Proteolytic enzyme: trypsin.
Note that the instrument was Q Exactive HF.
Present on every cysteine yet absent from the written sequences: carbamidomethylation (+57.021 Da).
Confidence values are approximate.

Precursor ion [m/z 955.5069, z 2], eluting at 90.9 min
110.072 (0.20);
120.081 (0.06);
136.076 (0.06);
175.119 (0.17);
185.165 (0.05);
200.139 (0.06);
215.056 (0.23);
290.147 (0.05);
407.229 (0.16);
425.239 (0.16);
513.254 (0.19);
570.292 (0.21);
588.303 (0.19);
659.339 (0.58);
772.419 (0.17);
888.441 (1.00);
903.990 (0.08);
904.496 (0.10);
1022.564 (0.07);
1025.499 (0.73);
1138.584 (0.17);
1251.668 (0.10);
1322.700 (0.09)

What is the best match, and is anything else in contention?
[-17.0265]-QLLSYALIHPATSLEDR, confident, 99%

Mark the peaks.
* 888.441 = y8
* 1025.499 = y9
* 659.339 = b6
* 570.292 = b5-H2O
* 110.072 = Imm-H
* 588.303 = b5
* 513.254 = y9++
* 1138.584 = y10
* 772.419 = b7
* 175.119 = y1
* 407.229 = b4-H2O
* 425.239 = b4
* 1251.668 = y11
* 1322.700 = y12
* 1022.564 = b9
* 136.076 = Imm-Y
* 290.147 = y2

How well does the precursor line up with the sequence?
The error is +2.5 ppm, given a calculated m/z of 955.5045.

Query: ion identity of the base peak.
The annotation at m/z 888.441 is y8, which stands for the last 8 residues (PATSLEDR), charge 1+.

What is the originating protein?
Protein Smaug homolog 1 (Samd4a, Q8CBY1), residues 124 to 140; the same sequence is also encoded elsewhere (other genes: 1).